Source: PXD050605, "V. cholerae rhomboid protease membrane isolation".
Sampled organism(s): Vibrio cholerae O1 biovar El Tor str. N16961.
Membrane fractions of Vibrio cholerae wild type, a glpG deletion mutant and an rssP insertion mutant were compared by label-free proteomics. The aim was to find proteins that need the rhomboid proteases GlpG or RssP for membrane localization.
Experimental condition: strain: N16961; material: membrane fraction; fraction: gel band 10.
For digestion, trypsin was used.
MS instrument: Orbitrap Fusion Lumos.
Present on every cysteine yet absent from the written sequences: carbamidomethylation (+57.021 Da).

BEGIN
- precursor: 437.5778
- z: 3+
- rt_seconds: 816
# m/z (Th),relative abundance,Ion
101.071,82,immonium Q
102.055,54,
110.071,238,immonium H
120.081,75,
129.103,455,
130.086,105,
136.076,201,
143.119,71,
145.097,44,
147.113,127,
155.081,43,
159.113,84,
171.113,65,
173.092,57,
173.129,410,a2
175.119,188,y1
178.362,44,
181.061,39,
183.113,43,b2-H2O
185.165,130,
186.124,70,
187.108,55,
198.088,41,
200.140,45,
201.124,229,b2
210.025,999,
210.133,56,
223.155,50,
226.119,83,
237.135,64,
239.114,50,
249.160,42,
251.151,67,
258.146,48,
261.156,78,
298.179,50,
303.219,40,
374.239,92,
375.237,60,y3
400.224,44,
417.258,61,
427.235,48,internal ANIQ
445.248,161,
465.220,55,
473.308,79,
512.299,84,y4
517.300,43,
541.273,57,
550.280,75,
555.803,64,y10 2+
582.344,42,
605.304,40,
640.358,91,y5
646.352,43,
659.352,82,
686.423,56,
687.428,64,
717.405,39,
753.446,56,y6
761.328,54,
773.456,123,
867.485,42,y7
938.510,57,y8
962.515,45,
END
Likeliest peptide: TVATANIQHVTR
Estimated confidence: 99%
Lower-ranked matches: -
Monoisotopic mass: 1309.7102 Da
Share of listed intensity explained: 27%
Backbone bonds with an ion: 8 of 11
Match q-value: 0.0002
Protein match: Integrase, phage family (VC_1758, Q9KR84)
Residues: 222-233
Taxon: Vibrio cholerae
Measured neutral mass: 1309.712 Da
Order not shown by the fragments: T1-V2, A3-T4, V10-T11